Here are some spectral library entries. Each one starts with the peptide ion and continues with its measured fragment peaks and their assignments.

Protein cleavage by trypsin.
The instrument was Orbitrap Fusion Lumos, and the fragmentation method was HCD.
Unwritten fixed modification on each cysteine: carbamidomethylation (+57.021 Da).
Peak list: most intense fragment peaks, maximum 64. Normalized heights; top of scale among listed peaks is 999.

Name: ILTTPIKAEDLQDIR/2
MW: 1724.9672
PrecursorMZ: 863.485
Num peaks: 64
147.112 68
149.690 92
175.118 103 y1
183.148 188 int PI-CO
185.091 89
199.179 207 a2
211.143 100 int PI
215.138 87 int LT
218.149 78
227.174 205 b2
244.164 80
249.159 127
271.176 50 y2-NH3
277.153 74
288.202 751 y2
298.175 69
305.180 137
310.211 57 b3-H2O
312.191 62 int TPI
328.222 91 b3
339.238 102 int PIK
341.217 228
343.232 78
393.249 48
404.222 79
404.250 97
411.259 141 b4-H2O
466.131 69
500.281 60
517.337 47
544.289 130 y9^2+
588.344 56
644.371 193 y5
649.357 376 y11^2+
675.377 57
699.879 140 y12^2+
719.379 56
750.404 57 y13^2+
764.366 118
767.432 51 b14-H2O^2+
805.965 185
806.950 126 y14^2+
814.477 406
831.434 72
832.967 78
840.552 133
845.476 78
854.481 113 p-H2O^2+
888.439 198 y7
911.436 76
941.599 51
959.475 465 y8
1010.517 87
1011.508 47
1012.487 70
1082.607 68 b10
1087.570 356 y9
1152.696 275
1200.650 82 y10
1297.708 999 y11
1398.755 81 y12
1438.773 98 b13
1439.774 119 b13 isotope
1499.805 118 y13
P(correct): 99%

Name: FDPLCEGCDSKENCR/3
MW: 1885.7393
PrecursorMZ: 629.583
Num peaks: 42
172.341 43
175.118 79 y1
181.611 80
183.148 447 int PL-CO
191.116 94
211.143 169 int PL
217.096 248
235.106 298 a2
244.165 65
263.101 106 b2
290.079 57 int CE
308.894 55
347.100 95 int CEG
371.171 74 int PLC
397.183 164 y6^2+
438.409 67
449.190 201 y3
466.122 72
479.135 64
542.218 310 y13^3+
563.222 186 y9^2+
574.256 64
578.232 357 y4
601.430 67
617.323 85
618.737 138 y10-H2O^2+
627.741 196 y10^2+
690.739 76
699.245 248 y11-NH3^2+
706.325 85 y5
707.756 999 y11^2+
764.298 499 y12^2+
793.358 235 y6
812.824 579 y13^2+
832.288 102
908.383 115 y7
981.245 68
1064.704 57
1068.412 86 y8
1125.431 292 y9
1254.473 146 y10
1414.509 172 y11
P(correct): 99%

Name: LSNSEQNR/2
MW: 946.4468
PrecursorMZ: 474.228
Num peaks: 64
110.071 19
125.107 28
129.102 28
155.117 37
157.060 26
158.092 16 y1-NH3
173.127 252 a2
174.086 30 int SN-CO
175.118 98 y1
181.600 13
183.112 17 b2-H2O
184.071 12 int SN-H2O
185.055 20
201.122 155 b2
202.081 81 int SN
217.081 30 int SE
243.108 13 int QN
244.164 61
255.107 16
265.157 13
271.102 14 int SNS-H2O
272.086 15
272.134 58 y2-NH3
289.112 13 int SNS
289.160 70 y2
342.655 28
348.139 22
355.123 12
356.652 20
357.144 13
365.166 23 y6-H2O^2+
365.657 35 y6-NH3^2+
366.138 18
382.182 13
383.118 13
383.165 27
399.208 16 y3-H2O
400.192 56 y3-NH3
405.187 12
408.683 17 y7-H2O^2+
409.179 25
417.218 223 y3
511.223 13
528.251 35 y4-H2O
546.260 219 y4
565.234 16
615.281 43 y5-H2O
616.268 23 y5-NH3
633.291 500 y5
643.276 58
712.298 14
713.285 27
729.321 47 y6-H2O
730.308 187 y6-NH3
747.333 788 y6
799.328 55
800.321 34
816.354 131 y7-H2O
817.341 250 y7-NH3
827.327 17
834.364 999 y7
835.459 13
844.349 58
845.338 74
P(correct): 99%